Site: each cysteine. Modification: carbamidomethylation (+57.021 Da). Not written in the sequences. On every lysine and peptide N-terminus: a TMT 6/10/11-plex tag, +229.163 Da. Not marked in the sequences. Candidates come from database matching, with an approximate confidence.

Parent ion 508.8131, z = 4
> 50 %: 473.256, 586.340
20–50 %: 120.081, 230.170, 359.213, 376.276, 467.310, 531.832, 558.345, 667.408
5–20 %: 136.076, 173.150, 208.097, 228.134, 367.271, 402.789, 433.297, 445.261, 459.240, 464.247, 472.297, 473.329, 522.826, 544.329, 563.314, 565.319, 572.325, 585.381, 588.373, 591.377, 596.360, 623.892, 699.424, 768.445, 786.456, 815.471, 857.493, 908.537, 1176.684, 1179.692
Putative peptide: ENLISALEEAKK, probability 0.99
Molecular formula: C82[13C]12H161N18[15N]3O27
Intensity explained: 75%
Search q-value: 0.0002
Measured neutral mass: 2031.223 Da
Residues whose order the peaks leave open: none
Ions assigned:
* 228.13 = int NL
* 230.17 = tag ion
* 359.21 = b_1
* 367.27 = y_2²⁺
* 376.28 = y_1
* 402.79 = y_3²⁺
* 445.26 = a_2
* 467.31 = y_4²⁺
* 473.26 = b_2
* 522.83 = y_5-H2O²⁺
* 531.83 = y_5²⁺
* 558.35 = a_3
* 586.34 = b_3
* 588.37 = y_6²⁺
* 623.89 = y_7²⁺
* 667.41 = y_8²⁺
* 699.42 = b_4
* 768.45 = b_5-H2O
* 786.46 = b_5
* 857.49 = b_6

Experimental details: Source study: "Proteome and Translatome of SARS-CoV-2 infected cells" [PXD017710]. Material from Homo sapiens was analysed. Experimental condition: run type: fraction series; material: cells; fraction: 5. The proteins underwent trypsin digestion. Setup: Q Exactive HF, HCD.